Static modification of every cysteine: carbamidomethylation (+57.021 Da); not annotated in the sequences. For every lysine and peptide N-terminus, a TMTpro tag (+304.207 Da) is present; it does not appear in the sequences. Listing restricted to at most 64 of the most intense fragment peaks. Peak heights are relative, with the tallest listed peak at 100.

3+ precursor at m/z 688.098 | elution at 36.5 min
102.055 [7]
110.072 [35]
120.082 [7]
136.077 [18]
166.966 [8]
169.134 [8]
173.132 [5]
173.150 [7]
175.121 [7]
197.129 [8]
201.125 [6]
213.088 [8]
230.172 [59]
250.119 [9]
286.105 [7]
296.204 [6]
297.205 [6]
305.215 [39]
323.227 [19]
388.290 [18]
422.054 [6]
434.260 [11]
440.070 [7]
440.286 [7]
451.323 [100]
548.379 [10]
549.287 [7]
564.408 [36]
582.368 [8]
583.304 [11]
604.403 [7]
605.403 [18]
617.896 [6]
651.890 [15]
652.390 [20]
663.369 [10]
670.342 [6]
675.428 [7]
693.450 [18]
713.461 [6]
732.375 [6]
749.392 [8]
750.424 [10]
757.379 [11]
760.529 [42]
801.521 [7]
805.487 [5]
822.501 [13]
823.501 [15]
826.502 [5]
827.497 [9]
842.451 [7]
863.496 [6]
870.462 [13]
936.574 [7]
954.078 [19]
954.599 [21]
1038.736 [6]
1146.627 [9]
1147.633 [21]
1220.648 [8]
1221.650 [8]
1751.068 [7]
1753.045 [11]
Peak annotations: y1 at 451.323; y2 at 564.408; y4 at 760.529; b2 at 583.304; b3 at 670.342; b4 at 757.379; b5 at 870.462; b6^2 at 651.890; a1 at 440.286; imm Y at 136.077; tag ion at 305.215; b6^2 M+1 at 652.390
Match: YDSSLKPVLK
Reliability: 99%
PTMs: only the fixed ones; Molecular formula: C77[13C]21H163N15[15N]6O25; Monoisotopic mass: 2061.2656 Da; Matched intensity: 36%; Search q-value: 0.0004; Observed mass: 2061.272 Da; Order not fixed by the main ion series: Y1-D2, P7-V8

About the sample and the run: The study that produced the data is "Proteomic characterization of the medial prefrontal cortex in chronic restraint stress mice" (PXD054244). The sample was sourced from Mus musculus. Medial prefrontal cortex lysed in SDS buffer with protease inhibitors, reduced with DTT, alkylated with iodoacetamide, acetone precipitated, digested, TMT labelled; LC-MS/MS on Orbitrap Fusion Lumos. Conditions of this sample: material: medial prefrontal cortex. Protein cleavage by trypsin. Data were collected on Orbitrap Fusion Lumos.